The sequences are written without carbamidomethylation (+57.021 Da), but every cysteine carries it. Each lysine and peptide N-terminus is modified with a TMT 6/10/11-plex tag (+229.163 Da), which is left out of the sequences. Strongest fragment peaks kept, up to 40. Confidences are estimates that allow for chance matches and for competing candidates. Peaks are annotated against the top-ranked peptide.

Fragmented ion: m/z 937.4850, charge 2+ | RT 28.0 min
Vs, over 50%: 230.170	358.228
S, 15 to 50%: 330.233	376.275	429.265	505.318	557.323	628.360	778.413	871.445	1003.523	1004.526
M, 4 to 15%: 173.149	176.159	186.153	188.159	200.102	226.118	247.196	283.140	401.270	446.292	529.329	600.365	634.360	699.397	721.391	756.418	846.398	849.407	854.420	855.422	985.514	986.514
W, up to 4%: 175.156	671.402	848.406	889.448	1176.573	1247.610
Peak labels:
m/z 376.275: y1
m/z 505.318: y2
m/z 634.360: y3
m/z 721.391: y4
m/z 778.413: y5
m/z 1003.523: y7
m/z 358.228: b1
m/z 429.265: b2
m/z 557.323: b3
m/z 628.360: b4
m/z 699.397: b5
m/z 756.418: b6
m/z 871.445: b7
m/z 889.448: y6-NH3
m/z 985.514: y7-H2O
m/z 854.420: b7-NH3
m/z 330.233: a1
m/z 401.270: a2
m/z 529.329: a3
m/z 600.365: a4
m/z 671.402: a5
m/z 200.102: internal-AQ
m/z 226.118: internal-PQ
m/z 283.140: internal-PQG
m/z 230.170: cleaved tag
m/z 855.422: b7-NH3 isotope
m/z 1004.526: y7 isotope
ID: QAQAAGDPQGSEEK - very high, 99%
Modifications: only the fixed ones
Molecular formula: C72[13C]8H130N20[15N]2O29
Error: -1.5 ppm
Backbone bonds with an ion: 12 of 13
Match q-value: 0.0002
Observed mass: 1872.955 Da
Order taken from the database: P8-Q9

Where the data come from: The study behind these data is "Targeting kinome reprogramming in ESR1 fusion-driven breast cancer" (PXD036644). Species in the dataset: Homo sapiens and Mus musculus. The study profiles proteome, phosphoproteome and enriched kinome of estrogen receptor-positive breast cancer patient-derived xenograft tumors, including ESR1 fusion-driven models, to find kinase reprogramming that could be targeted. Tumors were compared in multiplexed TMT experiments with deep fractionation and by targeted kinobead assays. Conditions of this sample: material: patient-derived xenograft tumor; clinical group: ER-positive breast cancer; fraction: 05. The digesting enzyme was trypsin. Fragment spectra were generated by HCD and measured on LTQ Orbitrap.